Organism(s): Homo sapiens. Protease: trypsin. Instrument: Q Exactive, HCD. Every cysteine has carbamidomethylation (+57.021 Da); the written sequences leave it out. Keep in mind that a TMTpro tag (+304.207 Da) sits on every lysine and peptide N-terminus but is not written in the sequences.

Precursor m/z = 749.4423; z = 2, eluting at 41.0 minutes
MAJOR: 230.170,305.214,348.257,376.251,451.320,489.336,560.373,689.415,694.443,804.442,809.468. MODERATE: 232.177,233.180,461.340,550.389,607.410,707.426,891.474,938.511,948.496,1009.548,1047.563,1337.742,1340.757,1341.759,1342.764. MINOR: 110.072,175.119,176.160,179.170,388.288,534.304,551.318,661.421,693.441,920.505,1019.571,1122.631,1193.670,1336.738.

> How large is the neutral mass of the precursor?
M = (m/z − 1.00728) × 2 = 1496.870 Da.

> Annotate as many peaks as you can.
{"451.320": "y(1)+ +K", "550.389": "y(2)+ +V", "607.410": "y(3)+ +G", "694.443": "y(4)+ +S", "809.468": "y(5)+ +N[Deamidated]", "938.511": "y(6)+ +E", "1009.548": "y(7)+ +A", "1122.631": "y(8)+ +L", "376.251": "b(1)+ +A", "489.336": "b(2)+ +L", "560.373": "b(3)+ +A", "689.415": "b(4)+ +E", "804.442": "b(5)+ +N[Deamidated]", "891.474": "b(6)+ +S", "948.496": "b(7)+ +G", "1047.563": "b(8)+ +V", "920.505": "y(6)-H2O+", "348.257": "a(1)+", "461.340": "a(2)+", "661.421": "a(4)+", "1019.571": "a(8)+", "305.214": "tag ion"}

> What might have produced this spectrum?
ALAEN[Deamidated]SGVK [99%]

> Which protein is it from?
T-complex protein 1 subunit theta (CCT8, P50990), residues 451 to 459.

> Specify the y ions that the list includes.
y1, y2, y3, y4, y5, y6, y7 and y8.